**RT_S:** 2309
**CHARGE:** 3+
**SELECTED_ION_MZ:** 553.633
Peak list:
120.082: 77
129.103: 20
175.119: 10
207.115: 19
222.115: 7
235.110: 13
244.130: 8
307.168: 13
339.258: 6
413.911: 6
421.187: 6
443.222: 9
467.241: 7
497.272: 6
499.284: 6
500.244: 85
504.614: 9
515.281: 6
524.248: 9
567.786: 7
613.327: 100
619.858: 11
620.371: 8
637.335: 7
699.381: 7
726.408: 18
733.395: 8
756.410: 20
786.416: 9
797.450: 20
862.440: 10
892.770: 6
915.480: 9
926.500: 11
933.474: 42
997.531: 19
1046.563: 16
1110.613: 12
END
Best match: FSADKLAEAILGHMR - 0.99
Modifications: none
Formula: C73H119N21O21S
Backbone bonds with an ion: 12 of 14
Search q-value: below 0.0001
Source protein: Curli production assembly/transport component CsgG (C3Y92_04135, A0A4P6HH83)
Residues: 399-413
Neutral mass: 1657.877 Da
Identified fragments: 120.08 immonium F | 175.12 y1 | 207.12 a2 | 222.12 y3++ | 235.11 b2 | 244.13 int(DK) | 307.17 y5++ | 443.22 y3 | 467.24 b9++ | 500.24 y4 | 613.33 y5 | 619.86 y11++ | 726.41 y6 | 733.40 b7 | 756.41 y14++ | 797.45 y7 | 862.44 b8 | 926.50 y8 | 933.47 b9 | 997.53 y9 | 1046.56 b10 | 1110.61 y10

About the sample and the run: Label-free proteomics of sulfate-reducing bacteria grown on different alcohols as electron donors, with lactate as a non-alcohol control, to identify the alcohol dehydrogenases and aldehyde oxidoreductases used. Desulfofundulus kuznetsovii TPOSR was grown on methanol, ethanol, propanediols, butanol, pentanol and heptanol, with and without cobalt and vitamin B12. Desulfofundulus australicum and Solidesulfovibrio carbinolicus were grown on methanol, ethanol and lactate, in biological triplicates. Recorded for this sample: material: cells; genotype: wild type; treatment: electron donor: ethanol; dose: 20 mM; medium: sulfate basal medium with cobalt and vitamin B12; time: mid-exponential phase. Digest: trypsin. The instrument in this experiment was Orbitrap Exploris 480; ions were fragmented by HCD.